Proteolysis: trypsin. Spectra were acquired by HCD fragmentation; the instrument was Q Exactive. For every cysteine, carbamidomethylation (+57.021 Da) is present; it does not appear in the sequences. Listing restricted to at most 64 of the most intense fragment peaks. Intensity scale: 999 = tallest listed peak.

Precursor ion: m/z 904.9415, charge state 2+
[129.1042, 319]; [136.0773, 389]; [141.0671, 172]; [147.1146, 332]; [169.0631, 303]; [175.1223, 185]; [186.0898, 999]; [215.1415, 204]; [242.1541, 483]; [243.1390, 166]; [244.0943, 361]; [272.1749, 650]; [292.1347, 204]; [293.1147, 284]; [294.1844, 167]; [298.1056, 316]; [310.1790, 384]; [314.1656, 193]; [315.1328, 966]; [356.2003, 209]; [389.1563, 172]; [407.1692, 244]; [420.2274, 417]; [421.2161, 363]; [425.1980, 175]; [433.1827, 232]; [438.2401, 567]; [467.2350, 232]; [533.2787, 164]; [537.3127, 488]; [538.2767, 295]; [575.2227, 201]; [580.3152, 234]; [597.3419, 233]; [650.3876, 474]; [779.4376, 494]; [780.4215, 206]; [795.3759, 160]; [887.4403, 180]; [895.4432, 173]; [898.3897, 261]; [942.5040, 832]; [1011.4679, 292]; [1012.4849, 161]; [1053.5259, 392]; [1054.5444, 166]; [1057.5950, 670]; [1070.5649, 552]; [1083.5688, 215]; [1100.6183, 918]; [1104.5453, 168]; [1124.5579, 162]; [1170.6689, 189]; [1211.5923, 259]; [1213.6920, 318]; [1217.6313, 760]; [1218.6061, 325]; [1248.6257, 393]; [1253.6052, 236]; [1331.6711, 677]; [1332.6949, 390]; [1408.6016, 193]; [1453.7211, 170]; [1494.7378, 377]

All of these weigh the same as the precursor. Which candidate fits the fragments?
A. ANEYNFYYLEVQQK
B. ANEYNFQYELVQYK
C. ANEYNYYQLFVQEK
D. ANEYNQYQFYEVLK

It's B: ANEYNFQYELVQYK. Ion matches (b and y): 7 for A, 13 for B, 7 for C and 6 for D.

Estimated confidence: 99%
Explained peaks:
147.1146: y1
310.1790: y2
438.2401: y3
537.3127: y4
650.3876: y5
779.4376: y6
942.5040: y7
1070.5649: y8
1217.6313: y9
1331.6711: y10
1494.7378: y11
186.0898: b2
315.1328: b3
129.1042: y1-H2O
420.2274: y3-H2O
421.2161: y3-NH3
1053.5259: y8-NH3
169.0631: b2-NH3
298.1056: b3-NH3
575.2227: b5-NH3
244.0943: int(NE)
292.1347: int(QY)
293.1147: int(EY)
136.0773: immonium Y